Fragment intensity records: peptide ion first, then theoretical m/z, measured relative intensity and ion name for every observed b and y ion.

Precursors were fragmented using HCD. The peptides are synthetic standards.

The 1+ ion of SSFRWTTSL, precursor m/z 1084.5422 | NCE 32
219.134 4 y2+
320.182 7 y3+
322.140 5 b3+
421.229 4 y4+
478.241 100 b4+
607.309 10 y5+
664.320 13 b5+
763.410 9 y6+
765.368 8 b6+
866.416 11 b7+
910.478 9 y7+
953.448 29 b8+
997.510 3 y8+

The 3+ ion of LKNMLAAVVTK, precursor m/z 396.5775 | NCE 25
147.113 10 y1+
223.652 6 y4++
242.186 4 b2+
244.138 4 b4++
248.160 42 y2+
259.171 4 y5++
294.689 4 y6++
300.681 4 b5++
336.199 2 b6++
347.229 51 y3+
351.231 1 y7++
356.229 5 b3+
446.297 41 y4+
487.270 32 b4+
517.334 66 y5+
537.821 11 y10++
588.372 100 y6+
600.354 11 b5+
671.391 11 b6+
701.456 6 y7+
742.428 9 b7+
841.496 2 b8+

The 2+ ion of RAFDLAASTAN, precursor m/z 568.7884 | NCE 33
133.061 100 y1+
204.098 47 y2+
302.166 5 b5++
305.146 8 y3+
337.685 49 b6++
373.203 45 b7++
375.214 2 b3+
392.178 5 y4+
416.719 4 b8++
463.215 2 y5+
490.241 27 b4+
603.325 36 b5+
674.362 89 b6+
745.399 53 b7+
832.431 21 b8+
933.479 22 b9+
1004.516 27 b10+